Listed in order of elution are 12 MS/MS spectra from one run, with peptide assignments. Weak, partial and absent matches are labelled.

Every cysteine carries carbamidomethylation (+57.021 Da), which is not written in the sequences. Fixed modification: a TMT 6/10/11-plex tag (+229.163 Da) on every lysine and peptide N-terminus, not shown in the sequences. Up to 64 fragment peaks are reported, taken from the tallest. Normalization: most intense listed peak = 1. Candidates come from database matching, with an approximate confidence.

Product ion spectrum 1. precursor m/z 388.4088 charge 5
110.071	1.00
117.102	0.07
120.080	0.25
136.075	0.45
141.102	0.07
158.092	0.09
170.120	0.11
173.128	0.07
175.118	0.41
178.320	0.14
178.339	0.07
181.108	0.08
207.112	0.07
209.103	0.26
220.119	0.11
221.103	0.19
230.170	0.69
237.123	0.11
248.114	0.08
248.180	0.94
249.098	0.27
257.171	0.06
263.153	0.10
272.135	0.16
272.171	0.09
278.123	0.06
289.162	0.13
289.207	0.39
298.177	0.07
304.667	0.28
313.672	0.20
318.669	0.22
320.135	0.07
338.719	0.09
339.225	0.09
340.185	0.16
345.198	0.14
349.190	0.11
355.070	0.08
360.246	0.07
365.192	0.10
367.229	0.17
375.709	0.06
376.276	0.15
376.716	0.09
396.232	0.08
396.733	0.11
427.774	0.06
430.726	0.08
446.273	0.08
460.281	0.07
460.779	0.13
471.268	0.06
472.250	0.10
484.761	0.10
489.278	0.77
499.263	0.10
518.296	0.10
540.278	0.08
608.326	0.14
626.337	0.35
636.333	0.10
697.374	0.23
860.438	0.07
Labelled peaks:
imm. H: 110.071
imm. Y: 136.075
y1-NH3: 158.092
y1: 175.118
HA-CO internal: 181.108
HA internal: 209.103
tag ion: 230.170
y2-NH3: 272.135
y2: 289.162
y5-H2O++: 304.667
y5++: 313.672
y6-H2O++: 340.185
y6++: 349.190
b5++: 376.716
y7++: 430.726
y4-H2O: 471.268
y4-NH3: 472.250
y4: 489.278
y5-H2O: 608.326
y5: 626.337
y6: 697.374
y7: 860.438
Peptide: VQHASPAGTYAHTVNR (confidence 90%)
Mass error: +0.3 ppm; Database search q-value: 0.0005; Observed mass: 1937.008 Da

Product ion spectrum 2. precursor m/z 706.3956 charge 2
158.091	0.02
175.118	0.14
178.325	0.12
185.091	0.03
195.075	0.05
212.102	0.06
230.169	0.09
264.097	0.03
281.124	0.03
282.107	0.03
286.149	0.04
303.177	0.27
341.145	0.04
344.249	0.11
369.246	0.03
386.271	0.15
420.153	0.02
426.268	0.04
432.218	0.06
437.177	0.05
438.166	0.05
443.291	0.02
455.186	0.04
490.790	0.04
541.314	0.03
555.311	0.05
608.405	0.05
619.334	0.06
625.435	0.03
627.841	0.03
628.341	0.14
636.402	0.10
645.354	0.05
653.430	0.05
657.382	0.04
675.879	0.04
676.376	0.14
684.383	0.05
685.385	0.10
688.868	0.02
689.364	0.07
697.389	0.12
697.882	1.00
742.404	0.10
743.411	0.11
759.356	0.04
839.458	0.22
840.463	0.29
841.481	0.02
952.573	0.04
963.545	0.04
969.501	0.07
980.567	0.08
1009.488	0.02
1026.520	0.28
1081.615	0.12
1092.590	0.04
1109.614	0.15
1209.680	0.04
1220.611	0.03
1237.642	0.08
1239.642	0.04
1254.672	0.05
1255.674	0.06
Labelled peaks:
y1-NH3: 158.091
y1: 175.118
tag ion: 230.169
y2-NH3: 286.149
y2: 303.177
b1: 386.271
b6++: 426.268
y3: 432.218
b2: 443.291
b7++: 490.790
b8++: 555.311
b9++: 619.334
a4: 625.435
b4-NH3: 636.402
b4: 653.430
precursor-H2O++: 697.389
precursor-NH3++: 697.882
y6: 759.356
a7: 952.573
b7-NH3: 963.545
y8: 969.501
b7: 980.567
y9-NH3: 1009.488
y9: 1026.520
a8: 1081.615
b8-NH3: 1092.590
b8: 1109.614
Peptide: RGPLPTEEQR (confidence 99%)
Mass error: -1.1 ppm; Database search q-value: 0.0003; Protein match: Plectin (PLEC, Q15149); Organism: Homo sapiens; Observed mass: 1410.777 Da

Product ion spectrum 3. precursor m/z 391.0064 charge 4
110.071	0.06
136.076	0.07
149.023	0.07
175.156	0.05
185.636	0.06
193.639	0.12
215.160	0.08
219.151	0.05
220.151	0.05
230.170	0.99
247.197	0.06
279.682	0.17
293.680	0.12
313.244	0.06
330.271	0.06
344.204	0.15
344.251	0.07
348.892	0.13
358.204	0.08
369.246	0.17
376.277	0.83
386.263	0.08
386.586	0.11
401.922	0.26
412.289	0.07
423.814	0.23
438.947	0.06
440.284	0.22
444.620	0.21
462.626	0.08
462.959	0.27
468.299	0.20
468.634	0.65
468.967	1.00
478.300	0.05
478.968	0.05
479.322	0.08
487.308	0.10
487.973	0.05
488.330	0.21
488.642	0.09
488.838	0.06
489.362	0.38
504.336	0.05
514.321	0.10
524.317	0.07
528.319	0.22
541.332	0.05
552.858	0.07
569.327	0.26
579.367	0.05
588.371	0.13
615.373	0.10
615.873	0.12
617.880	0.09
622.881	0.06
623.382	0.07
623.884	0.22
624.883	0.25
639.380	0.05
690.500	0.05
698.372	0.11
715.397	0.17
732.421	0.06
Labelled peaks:
b1++: 193.639
b2-H2O++: 220.151
tag ion: 230.170
b3++: 293.680
b4++: 358.204
y1: 376.277
y3++: 423.814
b2-NH3: 440.284
y2: 489.362
b5-NH3++: 528.319
y5++: 552.858
b3-NH3: 569.327
y6-H2O++: 579.367
y6++: 588.371
b4-NH3: 698.372
b4: 715.397
Peptide: RAEEKIK (confidence 99%)
Mass error: -0.2 ppm; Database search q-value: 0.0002; Protein match: Large ribosomal subunit protein uL15 (RPL27A, P46776); Organism: Homo sapiens; Observed mass: 1559.996 Da

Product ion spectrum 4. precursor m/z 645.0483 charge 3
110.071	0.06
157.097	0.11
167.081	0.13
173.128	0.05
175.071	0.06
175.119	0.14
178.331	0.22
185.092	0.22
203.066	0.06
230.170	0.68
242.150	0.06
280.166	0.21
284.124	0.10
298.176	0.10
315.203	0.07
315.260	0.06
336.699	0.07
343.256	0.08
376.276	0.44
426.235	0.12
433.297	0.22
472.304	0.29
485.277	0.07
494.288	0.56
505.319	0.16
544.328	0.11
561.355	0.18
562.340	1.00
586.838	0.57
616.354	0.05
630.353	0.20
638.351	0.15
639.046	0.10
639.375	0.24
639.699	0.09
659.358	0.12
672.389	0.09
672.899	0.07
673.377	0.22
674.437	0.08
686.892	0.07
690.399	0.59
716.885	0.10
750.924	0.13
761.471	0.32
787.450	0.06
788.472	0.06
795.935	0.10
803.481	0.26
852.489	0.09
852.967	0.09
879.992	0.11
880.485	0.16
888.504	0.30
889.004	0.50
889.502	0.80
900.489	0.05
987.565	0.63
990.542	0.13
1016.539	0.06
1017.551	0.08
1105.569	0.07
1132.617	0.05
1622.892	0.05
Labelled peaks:
tag ion: 230.170
a1: 315.260
b1: 343.256
y1: 376.276
y2: 433.297
b4++: 472.304
y3-NH3: 544.328
y3: 561.355
b6++: 586.838
b7++: 630.353
precursor-H2O+++: 639.046
precursor-NH3+++: 639.375
y4: 674.437
b8++: 686.892
b9++: 750.924
y5: 761.471
y7: 990.542
y8: 1105.569
Peptide: LQKDNDSLQGK (confidence 99%)
Mass error: -0.9 ppm; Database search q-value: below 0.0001; Protein match: Rab GTPase-binding effector protein 1 (RABEP1, Q15276); Organism: Homo sapiens; Observed mass: 1932.123 Da

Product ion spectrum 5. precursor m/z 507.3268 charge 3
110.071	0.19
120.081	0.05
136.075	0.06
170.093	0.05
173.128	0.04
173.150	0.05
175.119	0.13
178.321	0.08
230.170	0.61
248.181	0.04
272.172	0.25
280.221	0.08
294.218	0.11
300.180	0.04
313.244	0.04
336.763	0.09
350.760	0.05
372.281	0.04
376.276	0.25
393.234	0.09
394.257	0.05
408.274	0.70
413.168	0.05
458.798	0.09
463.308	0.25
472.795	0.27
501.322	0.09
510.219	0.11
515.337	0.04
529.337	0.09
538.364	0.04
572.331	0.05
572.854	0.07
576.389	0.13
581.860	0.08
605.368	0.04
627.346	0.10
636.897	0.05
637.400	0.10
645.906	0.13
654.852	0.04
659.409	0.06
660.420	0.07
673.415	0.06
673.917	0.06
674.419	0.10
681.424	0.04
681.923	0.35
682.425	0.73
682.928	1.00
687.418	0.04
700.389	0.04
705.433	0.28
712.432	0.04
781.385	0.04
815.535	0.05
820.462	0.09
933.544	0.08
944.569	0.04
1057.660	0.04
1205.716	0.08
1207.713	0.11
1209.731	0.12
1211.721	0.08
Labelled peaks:
tag ion: 230.170
b1++: 294.218
b2++: 350.760
y1: 376.276
b3++: 408.274
y2: 463.308
b4++: 472.795
precursor-H2O+++: 501.322
b5++: 529.337
b6++: 572.854
y3: 576.389
y4-H2O: 687.418
y4: 705.433
b3: 815.535
y5: 820.462
y6: 933.544
b5: 1057.660
Peptide: KIDEISK (confidence 65%) or KIEDISK (confidence 10%)
Two adjacent residues could be the other way round.
Observed mass: 1518.959 Da

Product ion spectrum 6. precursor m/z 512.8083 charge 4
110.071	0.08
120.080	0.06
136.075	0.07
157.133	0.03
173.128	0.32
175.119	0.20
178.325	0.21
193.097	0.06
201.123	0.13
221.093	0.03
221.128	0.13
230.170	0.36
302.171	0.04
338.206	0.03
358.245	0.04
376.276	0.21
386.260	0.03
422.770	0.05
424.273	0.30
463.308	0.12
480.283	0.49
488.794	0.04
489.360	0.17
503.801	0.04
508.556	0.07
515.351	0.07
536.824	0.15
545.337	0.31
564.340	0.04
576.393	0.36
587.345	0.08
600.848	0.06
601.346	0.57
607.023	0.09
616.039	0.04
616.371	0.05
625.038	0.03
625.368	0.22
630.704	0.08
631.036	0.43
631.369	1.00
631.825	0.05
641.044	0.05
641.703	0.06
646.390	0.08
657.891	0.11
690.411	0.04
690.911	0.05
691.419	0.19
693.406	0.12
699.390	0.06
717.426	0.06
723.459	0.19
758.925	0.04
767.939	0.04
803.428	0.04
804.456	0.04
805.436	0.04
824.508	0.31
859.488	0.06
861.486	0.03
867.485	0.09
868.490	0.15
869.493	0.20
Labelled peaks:
y1: 175.119
tag ion: 230.170
b2++: 358.245
b3++: 422.770
y5++: 424.273
b4++: 480.283
y6++: 488.794
precursor-NH3++++: 508.556
y2-NH3: 515.351
b5++: 536.824
y7++: 545.337
y10+++: 564.340
b6++: 601.346
b10+++: 625.368
y3-NH3: 646.390
b7++: 657.891
b8++: 693.406
y4-NH3: 717.426
b9++: 758.925
Peptide: QKEDLELAMKR (confidence 99%)
Mass error: -1.3 ppm; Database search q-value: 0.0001; Protein match: Serine/threonine-protein kinase 10 (STK10, O94804); Organism: Homo sapiens; Observed mass: 2047.204 Da

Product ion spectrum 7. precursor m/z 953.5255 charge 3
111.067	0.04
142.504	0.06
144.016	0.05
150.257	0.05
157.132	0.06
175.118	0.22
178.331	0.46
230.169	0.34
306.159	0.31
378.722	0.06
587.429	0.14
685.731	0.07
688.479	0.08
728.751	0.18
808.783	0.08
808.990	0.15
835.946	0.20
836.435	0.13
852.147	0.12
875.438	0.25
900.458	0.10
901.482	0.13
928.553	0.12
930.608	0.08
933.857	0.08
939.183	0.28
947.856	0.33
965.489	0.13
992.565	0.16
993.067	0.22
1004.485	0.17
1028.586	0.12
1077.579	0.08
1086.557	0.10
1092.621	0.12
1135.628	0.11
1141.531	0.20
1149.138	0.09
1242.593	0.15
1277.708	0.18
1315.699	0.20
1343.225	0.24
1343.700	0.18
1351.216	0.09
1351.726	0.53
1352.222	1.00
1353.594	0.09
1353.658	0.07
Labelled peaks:
y1: 175.118
tag ion: 230.169
y2: 306.159
b1: 587.429
b2: 688.479
b8++: 808.990
y12++: 835.946
y7: 875.438
y13++: 900.458
b4: 930.608
precursor-NH3+++: 947.856
b11++: 992.565
b11++ iso1: 993.067
y8: 1004.485
y9: 1141.531
y10: 1242.593
Peptide: KTLEEEAKTHEAQIQEMR (confidence 99%)
Mass error: -1.0 ppm; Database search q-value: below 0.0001; Protein match: Myosin-9 (MYH9, P35579); Organism: Homo sapiens; Observed mass: 2857.555 Da

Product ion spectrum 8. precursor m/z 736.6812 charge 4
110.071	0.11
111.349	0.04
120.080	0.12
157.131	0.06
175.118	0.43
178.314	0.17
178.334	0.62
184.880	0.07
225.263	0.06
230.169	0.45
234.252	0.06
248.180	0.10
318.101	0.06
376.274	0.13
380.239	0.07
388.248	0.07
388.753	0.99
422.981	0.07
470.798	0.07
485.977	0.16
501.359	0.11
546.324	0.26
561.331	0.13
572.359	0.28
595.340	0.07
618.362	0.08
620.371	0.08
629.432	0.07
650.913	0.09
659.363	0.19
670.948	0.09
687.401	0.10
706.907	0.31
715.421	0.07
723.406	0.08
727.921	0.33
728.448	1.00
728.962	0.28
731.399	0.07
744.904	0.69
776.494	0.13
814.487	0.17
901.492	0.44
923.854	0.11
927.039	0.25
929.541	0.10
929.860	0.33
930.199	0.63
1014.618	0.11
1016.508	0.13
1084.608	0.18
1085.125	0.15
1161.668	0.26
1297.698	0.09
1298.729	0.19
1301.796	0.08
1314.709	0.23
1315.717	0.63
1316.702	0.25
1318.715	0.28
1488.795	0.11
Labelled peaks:
imm. F: 120.080
y1: 175.118
tag ion: 230.169
y4-NH3++: 380.239
y4++: 388.753
b7+++: 485.977
b3++: 501.359
y7++: 546.324
b11+++: 618.362
y3: 629.432
b6++: 670.948
b14+++: 723.406
b7++: 728.448
y11++: 744.904
y4: 776.494
b17+++: 923.854
b11++: 927.039
b14++: 1084.608
y11: 1488.795
Peptide: GKKPIEDPANDTVDFPKR (confidence 90%)
Mass error: -1.5 ppm; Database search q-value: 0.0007; Protein match: Catenin delta-1 (CTNND1, O60716); Organism: Homo sapiens; Observed mass: 2942.696 Da

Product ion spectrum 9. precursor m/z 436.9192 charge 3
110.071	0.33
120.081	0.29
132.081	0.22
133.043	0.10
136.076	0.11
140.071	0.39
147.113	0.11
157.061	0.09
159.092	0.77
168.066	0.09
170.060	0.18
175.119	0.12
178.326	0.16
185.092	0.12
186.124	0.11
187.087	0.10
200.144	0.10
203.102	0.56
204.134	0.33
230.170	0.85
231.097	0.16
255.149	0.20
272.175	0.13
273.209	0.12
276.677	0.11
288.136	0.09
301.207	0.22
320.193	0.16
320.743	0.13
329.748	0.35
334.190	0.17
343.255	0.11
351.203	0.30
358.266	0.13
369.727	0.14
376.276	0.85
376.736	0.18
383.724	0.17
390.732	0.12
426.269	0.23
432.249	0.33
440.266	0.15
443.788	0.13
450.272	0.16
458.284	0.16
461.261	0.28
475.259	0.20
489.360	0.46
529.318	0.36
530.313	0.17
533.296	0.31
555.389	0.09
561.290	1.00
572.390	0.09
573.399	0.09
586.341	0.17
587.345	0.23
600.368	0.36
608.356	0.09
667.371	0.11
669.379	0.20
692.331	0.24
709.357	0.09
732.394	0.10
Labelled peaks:
tag ion: 230.170
a1: 273.209
b1: 301.207
y1-H2O: 358.266
y1: 376.276
b2: 432.249
y2: 489.360
a3: 533.296
b3: 561.290
b4: 692.331
Peptide: AMEMQIK (confidence 98%)
Mass error: +0.8 ppm; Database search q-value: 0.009; Protein match: Serine/threonine-protein kinase TAO3 (TAOK3, Q9H2K8); Organism: Homo sapiens; Observed mass: 1307.736 Da

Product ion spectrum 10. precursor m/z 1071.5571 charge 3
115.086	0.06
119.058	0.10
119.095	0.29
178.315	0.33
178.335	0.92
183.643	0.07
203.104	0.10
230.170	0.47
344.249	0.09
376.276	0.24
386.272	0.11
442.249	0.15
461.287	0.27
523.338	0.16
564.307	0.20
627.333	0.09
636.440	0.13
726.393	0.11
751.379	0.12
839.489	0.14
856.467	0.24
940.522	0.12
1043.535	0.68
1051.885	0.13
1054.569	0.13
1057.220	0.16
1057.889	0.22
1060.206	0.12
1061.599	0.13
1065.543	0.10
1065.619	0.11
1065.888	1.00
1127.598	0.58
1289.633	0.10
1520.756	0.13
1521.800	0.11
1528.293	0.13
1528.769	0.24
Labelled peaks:
tag ion: 230.170
y1: 376.276
b1: 386.272
y5++: 461.287
y2: 523.338
b9++: 564.307
y3: 636.440
b13++: 751.379
y11++: 856.467
y15++: 1043.535
precursor-H2O+++: 1065.543
precursor-NH3+++: 1065.888
b9: 1127.598
Peptide: RQTSGGPVDASSEYQQELERELFK (confidence 90%)
Mass error: -0.6 ppm; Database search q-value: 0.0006; Protein match: ATP synthase peripheral stalk subunit F6, mitochondrial (ATP5PF, P18859); Organism: Homo sapiens; Observed mass: 3211.649 Da

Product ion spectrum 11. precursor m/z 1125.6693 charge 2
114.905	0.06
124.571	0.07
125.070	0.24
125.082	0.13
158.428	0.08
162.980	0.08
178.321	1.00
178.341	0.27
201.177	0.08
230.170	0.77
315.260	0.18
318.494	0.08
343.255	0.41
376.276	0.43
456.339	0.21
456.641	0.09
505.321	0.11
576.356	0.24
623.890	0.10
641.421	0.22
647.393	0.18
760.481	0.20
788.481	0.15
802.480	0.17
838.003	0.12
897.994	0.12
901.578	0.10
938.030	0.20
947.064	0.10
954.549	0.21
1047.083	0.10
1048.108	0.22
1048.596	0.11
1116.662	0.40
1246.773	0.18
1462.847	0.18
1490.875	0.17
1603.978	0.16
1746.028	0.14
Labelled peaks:
tag ion: 230.170
a1: 315.260
b1: 343.255
y1: 376.276
b2: 456.339
y2: 505.321
y3: 576.356
y7++: 623.890
b4: 641.421
y4: 647.393
y5: 760.481
b5: 788.481
b10++: 802.480
b11++: 838.003
y12++: 897.994
b13++: 938.030
y13++: 954.549
precursor-H2O++: 1116.662
y7: 1246.773
y9: 1462.847
b9: 1490.875
b12: 1746.028
Peptide: LLGQFSEKELAAEK (confidence 99%)
Mass error: +0.0 ppm; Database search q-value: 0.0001; Protein match: Biliverdin reductase A (BLVRA, P53004); Organism: Homo sapiens; Observed mass: 2249.324 Da

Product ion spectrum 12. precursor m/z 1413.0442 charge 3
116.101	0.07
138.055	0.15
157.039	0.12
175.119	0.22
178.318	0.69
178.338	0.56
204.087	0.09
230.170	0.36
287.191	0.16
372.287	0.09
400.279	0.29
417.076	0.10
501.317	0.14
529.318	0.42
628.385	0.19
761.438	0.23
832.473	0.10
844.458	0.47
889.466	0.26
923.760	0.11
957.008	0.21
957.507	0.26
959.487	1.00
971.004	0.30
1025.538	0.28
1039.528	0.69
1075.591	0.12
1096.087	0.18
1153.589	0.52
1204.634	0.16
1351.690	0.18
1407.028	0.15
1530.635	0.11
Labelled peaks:
y1: 175.119
tag ion: 230.170
b1: 287.191
b2: 400.279
a3: 501.317
b3: 529.318
b4: 628.385
y7: 761.438
b6: 844.458
b12++: 889.466
b7: 959.487
b13++: 971.004
b14++: 1039.528
y10: 1075.591
b15++: 1096.087
b16++: 1153.589
y11: 1204.634
y12: 1351.690
precursor-H2O+++: 1407.028
Peptide: GLEVTDDSPKYNYHLDSSGSYVFENTVATVMALR (confidence 90%)
Mass error: +0.4 ppm; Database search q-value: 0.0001; Protein match: Alanine--tRNA ligase, cytoplasmic (AARS1, P49588); Organism: Homo sapiens; Observed mass: 4236.111 Da

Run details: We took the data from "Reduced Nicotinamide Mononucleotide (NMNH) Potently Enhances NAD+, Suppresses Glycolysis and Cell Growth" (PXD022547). Species: Homo sapiens. Recorded for this sample: material: cultured cells. The enzyme used for digestion was trypsin. Note that the data were acquired on Orbitrap Fusion Lumos with HCD fragmentation.